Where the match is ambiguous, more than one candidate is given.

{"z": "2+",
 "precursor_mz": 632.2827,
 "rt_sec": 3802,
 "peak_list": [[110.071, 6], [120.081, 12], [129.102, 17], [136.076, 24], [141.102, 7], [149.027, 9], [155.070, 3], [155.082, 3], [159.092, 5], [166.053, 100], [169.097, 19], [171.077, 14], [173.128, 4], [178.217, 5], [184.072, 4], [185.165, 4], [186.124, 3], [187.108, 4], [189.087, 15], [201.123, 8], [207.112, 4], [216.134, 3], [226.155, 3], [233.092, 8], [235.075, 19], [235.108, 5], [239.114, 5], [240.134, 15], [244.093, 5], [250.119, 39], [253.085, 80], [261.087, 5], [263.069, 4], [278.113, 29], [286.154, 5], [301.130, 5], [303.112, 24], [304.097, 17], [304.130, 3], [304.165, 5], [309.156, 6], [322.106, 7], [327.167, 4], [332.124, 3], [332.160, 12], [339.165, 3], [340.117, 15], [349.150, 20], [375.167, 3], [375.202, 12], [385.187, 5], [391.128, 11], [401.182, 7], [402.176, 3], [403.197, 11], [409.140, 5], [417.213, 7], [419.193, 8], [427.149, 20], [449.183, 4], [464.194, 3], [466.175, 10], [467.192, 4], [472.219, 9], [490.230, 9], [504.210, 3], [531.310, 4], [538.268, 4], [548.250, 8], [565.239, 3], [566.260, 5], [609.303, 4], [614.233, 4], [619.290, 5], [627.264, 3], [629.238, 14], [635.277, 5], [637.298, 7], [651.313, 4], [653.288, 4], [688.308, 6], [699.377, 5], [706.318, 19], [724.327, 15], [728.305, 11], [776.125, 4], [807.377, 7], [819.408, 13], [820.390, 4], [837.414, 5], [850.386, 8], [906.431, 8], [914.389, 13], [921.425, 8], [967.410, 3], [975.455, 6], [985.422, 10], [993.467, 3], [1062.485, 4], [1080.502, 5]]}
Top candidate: APAYSFSISSSM[Oxidation] (firm, 99%)
Error: +1.5 ppm
Share of listed intensity explained: 52%
Organism: Homo sapiens
Neutral mass: 1262.551 Da
Peak annotations: {"166.05": "y1+", "253.09": "y2+", "340.12": "y3+", "427.15": "y4+", "627.26": "y6+", "169.10": "b2+", "240.13": "b3+", "403.20": "b4+", "490.23": "b5+", "637.30": "b6+", "724.33": "b7+", "837.41": "b8+", "189.09": "y2-CH4SO+", "235.08": "y2-H2O+", "322.11": "y3-H2O+", "409.14": "y4-H2O+", "385.19": "b4-H2O+", "472.22": "b5-H2O+", "619.29": "b6-H2O+", "706.32": "b7-H2O+", "819.41": "b8-H2O+", "906.43": "b9-H2O+", "993.47": "b10-H2O+", "1080.50": "b11-H2O+", "141.10": "a2+", "375.20": "a4+", "609.30": "a6+", "173.13": "internal-SI-CO", "201.12": "internal-SI", "207.11": "internal-AY-CO", "235.11": "internal-AY", "332.16": "internal-PAY", "419.19": "internal-PAYS", "566.26": "internal-PAYSF", "120.08": "F immonium", "136.08": "Y immonium"}
Likely also present: NYAWVYYHM[Oxidation], 2+, precursor 631.77. Ions: b2+ 278.11, y2+ 303.11, b3+ 349.15, y3+ 466.18, y4+ 629.24, y5+ 728.31, y6+ 914.39, y7+ 985.42

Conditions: This sample is of Homo sapiens origin. Sample conditions: extract: HLA-I bound peptides (immunoprecipitation). Undigested sample; no protease applied. Instrument: Orbitrap Fusion Lumos; fragmentation: HCD.